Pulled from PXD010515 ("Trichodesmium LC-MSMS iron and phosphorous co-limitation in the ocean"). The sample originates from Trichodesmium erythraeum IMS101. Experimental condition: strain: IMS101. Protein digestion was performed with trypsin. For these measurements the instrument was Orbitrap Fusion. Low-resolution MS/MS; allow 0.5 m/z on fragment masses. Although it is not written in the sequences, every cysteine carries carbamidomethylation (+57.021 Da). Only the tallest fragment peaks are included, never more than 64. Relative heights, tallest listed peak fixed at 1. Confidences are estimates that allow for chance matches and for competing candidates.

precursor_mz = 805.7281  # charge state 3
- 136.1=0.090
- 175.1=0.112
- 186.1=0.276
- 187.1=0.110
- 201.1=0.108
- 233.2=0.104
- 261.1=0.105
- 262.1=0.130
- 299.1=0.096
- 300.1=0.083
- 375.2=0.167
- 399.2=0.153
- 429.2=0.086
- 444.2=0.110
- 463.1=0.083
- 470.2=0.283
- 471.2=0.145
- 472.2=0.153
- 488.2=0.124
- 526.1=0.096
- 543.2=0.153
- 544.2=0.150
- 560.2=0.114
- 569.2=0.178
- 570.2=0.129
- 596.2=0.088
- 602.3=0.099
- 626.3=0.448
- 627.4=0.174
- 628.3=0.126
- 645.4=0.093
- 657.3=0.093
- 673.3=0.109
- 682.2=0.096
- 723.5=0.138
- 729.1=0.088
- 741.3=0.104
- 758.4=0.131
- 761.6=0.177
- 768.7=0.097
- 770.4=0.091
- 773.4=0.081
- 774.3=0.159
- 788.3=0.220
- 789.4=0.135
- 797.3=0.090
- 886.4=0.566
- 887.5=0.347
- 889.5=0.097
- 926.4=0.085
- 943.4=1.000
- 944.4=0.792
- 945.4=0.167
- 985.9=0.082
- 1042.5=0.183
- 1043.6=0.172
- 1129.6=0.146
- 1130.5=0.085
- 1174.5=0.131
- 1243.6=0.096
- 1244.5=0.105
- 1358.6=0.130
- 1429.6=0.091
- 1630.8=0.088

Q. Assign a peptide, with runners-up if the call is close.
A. ANINM(ox)LLAEADNSVGPYGVASHR - 99%

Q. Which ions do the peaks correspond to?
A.
943.4	y9
886.4	y8
626.3	y6
887.5	y8 isotope
470.2	y4
186.1	b2
1042.5	y10
569.2	y5
627.4	y6 isotope
399.2	y3
472.2	y9++
543.2	b5-NH3
1129.6	y11
789.4	y7
758.4	a7
1358.6	y13
560.2	b5
175.1	y1
673.3	b6
299.1	b3
1243.6	y12
1429.6	y14
136.1	imm. Y
1130.5	y11 isotope
926.4	y9-NH3

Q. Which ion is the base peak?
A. m/z 943.4 corresponds to y9, i.e. the last 9 residues (GPYGVASHR), charge 1+.

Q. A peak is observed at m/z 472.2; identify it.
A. You are looking at y9++ at m/z 472.2, which corresponds to the last 9 residues (GPYGVASHR), charge 2+.

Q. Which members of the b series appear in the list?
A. b2, b3, b5 and b6.

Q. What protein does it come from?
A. N-acetyl-gamma-glutamyl-phosphate reductase (argC, Q110V5), residues 193 to 215.